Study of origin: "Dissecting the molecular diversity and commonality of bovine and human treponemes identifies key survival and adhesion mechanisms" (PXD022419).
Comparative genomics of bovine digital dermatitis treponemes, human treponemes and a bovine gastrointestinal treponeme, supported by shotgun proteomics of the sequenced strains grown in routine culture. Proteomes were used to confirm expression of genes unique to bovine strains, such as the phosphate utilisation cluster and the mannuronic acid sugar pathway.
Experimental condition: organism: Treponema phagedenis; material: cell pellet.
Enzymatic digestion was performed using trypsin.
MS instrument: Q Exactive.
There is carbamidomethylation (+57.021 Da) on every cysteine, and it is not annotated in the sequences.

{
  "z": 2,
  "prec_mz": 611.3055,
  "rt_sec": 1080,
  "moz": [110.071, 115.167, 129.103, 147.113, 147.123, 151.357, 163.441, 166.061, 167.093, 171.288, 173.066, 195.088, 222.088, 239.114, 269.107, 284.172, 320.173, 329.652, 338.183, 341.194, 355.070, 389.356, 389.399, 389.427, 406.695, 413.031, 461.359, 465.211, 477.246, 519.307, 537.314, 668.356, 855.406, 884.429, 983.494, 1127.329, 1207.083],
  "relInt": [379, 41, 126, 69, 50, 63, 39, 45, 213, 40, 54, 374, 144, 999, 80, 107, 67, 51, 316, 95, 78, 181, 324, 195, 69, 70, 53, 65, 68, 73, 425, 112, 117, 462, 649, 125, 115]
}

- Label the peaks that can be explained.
  b2 239.114, y9 983.494, y8 884.429, y5 537.314, Imm-H 110.071, internal-GH 195.088, b3 338.183, internal-GH-CO 167.093, y1-H2O 129.103, y6 668.356, y2 284.172, y3 341.194, y1 147.113, b3-H2O 320.173

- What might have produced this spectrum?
  * THVSEMPVGHK	almost certain